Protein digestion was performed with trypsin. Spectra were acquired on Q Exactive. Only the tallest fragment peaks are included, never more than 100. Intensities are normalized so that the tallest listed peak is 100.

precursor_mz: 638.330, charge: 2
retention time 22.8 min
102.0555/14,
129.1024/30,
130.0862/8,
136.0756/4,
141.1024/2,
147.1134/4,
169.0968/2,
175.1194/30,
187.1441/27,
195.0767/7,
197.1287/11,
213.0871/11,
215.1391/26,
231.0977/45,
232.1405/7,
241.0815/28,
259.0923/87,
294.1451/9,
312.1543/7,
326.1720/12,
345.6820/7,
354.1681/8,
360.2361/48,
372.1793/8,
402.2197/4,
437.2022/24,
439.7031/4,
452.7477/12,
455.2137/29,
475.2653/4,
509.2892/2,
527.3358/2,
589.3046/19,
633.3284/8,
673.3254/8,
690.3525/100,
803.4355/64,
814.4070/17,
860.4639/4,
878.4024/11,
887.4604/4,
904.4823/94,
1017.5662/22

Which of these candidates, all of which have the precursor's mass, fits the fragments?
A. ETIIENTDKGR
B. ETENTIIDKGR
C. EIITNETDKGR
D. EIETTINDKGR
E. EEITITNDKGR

Final answer: E, EEITITNDKGR.

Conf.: near certain
Ions assigned: 102.0555 a(1)+; 175.1194 y(1)+; 187.1441 int IT-CO; 197.1287 int IT-H2O; 215.1391 int IT; 231.0977 a(2)+; 232.1405 y(2)+; 241.0815 b(2)-H2O+; 259.0923 b(2)+; 345.6820 y(6)++; 354.1681 b(3)-H2O+; 360.2361 y(3)+; 372.1793 b(3)+; 402.2197 y(7)++; 452.7477 y(8)++; 455.2137 b(4)-H2O+; 475.2653 y(4)+; 509.2892 y(9)++; 589.3046 y(5)+; 673.3254 y(6)-NH3+; 690.3525 y(6)+; 803.4355 y(7)+; 887.4604 y(8)-NH3+; 904.4823 y(8)+; 1017.5662 y(9)+